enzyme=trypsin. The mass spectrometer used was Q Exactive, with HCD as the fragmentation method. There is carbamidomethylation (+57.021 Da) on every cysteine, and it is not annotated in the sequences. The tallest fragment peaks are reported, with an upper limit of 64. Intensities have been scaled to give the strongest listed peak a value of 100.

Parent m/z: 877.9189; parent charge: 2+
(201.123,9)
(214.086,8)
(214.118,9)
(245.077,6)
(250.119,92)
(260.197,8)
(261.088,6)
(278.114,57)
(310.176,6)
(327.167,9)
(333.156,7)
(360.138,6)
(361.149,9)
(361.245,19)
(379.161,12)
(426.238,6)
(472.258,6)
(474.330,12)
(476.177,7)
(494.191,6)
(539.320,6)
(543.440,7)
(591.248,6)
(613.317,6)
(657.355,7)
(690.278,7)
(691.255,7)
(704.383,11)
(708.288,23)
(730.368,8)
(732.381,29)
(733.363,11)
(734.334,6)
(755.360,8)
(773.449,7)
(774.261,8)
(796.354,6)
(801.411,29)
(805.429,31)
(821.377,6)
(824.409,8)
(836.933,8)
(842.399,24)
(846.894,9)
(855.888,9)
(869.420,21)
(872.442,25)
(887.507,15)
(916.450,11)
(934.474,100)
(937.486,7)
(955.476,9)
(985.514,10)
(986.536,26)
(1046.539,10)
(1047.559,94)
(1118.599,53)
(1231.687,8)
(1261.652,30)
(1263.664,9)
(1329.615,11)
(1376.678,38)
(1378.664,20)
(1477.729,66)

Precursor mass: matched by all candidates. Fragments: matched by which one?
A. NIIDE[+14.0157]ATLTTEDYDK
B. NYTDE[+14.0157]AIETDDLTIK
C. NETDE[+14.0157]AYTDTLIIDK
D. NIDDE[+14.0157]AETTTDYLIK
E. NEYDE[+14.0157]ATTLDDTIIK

B, peptide NYTDE[+14.0157]AIETDDLTIK.

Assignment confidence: 0.90
Peaks accounted for: 260.197 = y2; 361.245 = y3; 474.330 = y4; 704.383 = y6; 805.429 = y7; 934.474 = y8; 1047.559 = y9; 1118.599 = y10; 1261.652 = y11; 1376.678 = y12; 1477.729 = y13; 278.114 = b2; 379.161 = b3; 494.191 = b4; 708.288 = b6; 821.377 = b7; 730.368 = y13-H2O 2+; 261.088 = b2-NH3; 361.149 = b3-H2O; 476.177 = b4-H2O; 690.278 = b6-H2O; 691.255 = b6-NH3; 250.119 = a2; 360.138 = int(TDE[+14.0157])